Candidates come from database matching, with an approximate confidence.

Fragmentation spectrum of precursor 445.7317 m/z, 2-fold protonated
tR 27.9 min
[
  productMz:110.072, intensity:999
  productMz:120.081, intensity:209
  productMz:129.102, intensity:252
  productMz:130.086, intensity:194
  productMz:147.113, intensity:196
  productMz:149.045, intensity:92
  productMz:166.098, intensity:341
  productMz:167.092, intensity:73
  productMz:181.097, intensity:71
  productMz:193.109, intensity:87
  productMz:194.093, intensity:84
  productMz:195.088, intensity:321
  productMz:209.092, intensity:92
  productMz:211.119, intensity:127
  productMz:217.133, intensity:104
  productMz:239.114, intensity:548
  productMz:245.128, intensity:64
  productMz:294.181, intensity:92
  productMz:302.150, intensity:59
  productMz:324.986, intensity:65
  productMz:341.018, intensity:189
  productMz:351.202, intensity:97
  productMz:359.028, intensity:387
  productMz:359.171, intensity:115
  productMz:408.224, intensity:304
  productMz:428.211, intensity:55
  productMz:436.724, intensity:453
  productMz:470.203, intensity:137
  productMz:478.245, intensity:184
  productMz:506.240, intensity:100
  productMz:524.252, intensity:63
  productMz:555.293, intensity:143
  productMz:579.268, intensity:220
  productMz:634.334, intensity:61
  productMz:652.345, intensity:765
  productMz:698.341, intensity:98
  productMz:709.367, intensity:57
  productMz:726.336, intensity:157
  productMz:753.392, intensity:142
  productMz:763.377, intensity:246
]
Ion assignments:
m/z 110.072: imm(H)
m/z 120.081: imm(F)
m/z 129.102: y1-H2O
m/z 130.086: y1-NH3
m/z 147.113: y1
m/z 211.119: a2
m/z 217.133: internal PF-CO
m/z 239.114: b2
m/z 245.128: internal PF
m/z 294.181: y2
m/z 302.150: internal PFG
m/z 351.202: y3
m/z 359.171: internal PFGG
m/z 408.224: y4
m/z 436.724: precursor-H2O²⁺
m/z 506.240: internal PFGGF
m/z 555.293: y5
m/z 579.268: b6-H2O
m/z 652.345: y6
m/z 726.336: b7-H2O
m/z 753.392: y7
Rank 1: HTPFGGFK (prob. 0.99)
Molecular formula: C43H59N11O10
Monoisotopic mass: 889.4446 Da
Share of listed intensity explained: 66%
Bond coverage: 7 of 7
Source protein: Aldehyde dehydrogenase X, mitochondrial (ALDH1B1, P30837)
Protein positions: 479-486
Taxon: Homo sapiens
Measured neutral mass: 889.449 Da

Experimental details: The sample is from Homo sapiens. Fragmentation mode: HCD.